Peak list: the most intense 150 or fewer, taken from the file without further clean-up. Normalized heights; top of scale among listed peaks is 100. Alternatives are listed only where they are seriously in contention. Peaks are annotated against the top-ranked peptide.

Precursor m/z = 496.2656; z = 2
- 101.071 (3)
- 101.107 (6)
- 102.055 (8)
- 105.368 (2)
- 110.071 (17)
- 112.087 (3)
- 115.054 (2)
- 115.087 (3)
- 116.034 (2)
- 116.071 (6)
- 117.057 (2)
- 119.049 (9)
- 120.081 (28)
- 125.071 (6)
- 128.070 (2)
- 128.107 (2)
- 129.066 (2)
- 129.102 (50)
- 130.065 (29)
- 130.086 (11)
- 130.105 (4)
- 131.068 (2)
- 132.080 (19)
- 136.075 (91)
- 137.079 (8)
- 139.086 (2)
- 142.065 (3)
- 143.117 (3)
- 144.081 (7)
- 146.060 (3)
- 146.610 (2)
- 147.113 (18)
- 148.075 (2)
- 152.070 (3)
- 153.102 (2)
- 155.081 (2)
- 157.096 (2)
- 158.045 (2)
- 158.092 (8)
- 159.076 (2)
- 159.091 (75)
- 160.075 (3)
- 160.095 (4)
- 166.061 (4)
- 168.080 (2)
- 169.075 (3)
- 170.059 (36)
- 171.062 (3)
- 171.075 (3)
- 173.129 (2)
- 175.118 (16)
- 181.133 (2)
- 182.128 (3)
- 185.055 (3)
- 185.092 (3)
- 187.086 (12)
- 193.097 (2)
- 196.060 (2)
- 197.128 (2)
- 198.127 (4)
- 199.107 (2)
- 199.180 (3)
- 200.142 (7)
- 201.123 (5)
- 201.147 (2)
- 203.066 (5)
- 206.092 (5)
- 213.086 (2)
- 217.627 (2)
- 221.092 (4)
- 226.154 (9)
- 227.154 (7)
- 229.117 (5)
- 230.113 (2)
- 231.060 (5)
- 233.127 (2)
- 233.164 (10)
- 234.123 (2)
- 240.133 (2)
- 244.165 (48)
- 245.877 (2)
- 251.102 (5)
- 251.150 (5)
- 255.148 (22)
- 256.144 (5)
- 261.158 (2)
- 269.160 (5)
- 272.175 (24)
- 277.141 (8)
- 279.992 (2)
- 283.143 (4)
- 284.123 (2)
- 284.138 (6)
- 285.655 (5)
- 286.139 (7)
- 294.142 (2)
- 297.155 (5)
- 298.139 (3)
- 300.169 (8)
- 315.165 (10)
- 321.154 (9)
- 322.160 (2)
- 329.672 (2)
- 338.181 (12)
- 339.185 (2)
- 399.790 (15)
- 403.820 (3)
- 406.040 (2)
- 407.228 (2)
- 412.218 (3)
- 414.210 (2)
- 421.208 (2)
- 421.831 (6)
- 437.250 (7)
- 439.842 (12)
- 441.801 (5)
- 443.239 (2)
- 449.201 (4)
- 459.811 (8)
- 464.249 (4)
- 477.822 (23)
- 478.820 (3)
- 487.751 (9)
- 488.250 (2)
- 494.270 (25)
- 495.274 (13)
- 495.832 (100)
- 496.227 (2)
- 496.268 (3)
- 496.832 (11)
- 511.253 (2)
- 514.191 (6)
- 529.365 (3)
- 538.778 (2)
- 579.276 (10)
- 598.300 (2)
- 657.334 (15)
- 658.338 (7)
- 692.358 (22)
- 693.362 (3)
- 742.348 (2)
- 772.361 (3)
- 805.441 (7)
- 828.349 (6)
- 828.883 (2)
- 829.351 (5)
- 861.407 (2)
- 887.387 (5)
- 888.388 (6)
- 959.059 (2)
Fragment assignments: 147.113 is y1 +K; 244.165 is y2 +P; 407.228 is y3 +Y; 464.249 is y4 +G; 579.276 is y5 +D; 692.358 is y6 +I; 805.441 is y7 +L; 300.169 is b2 +WL; 129.102 is y1-18; 130.086 is y1-17; 226.154 is y2-18; 272.175 is a2; 487.751 is p-17^2; 496.268 is p^2; 286.139 is internal-IDG; 449.201 is internal-IDGY; 101.107 is imm(K); 136.075 is imm(Y); 159.091 is imm(W); 130.105 is y1-18 iso1; 137.079 is imm(Y) iso1; 160.095 is imm(W) iso1; 488.250 is p-17^2 iso1; 693.362 is y6 iso1
Plausible peptides:
#1 WLIDGYPK - 0.99
Mods: none | Molecular formula: C49H70N10O12 | Explained intensity: 35% | Bond coverage: 7 of 7 | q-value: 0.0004 | Measured neutral mass: 990.517 Da

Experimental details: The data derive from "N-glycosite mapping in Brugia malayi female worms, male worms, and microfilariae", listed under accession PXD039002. Sample organism: Brugia malayi. Sample conditions: material: whole worms; time: adult male; treatment: PNGase F deglycosylation in 18O water; extract: total tryptic peptides (no enrichment). Proteins were digested with trypsin. For these measurements the instrument was Q Exactive.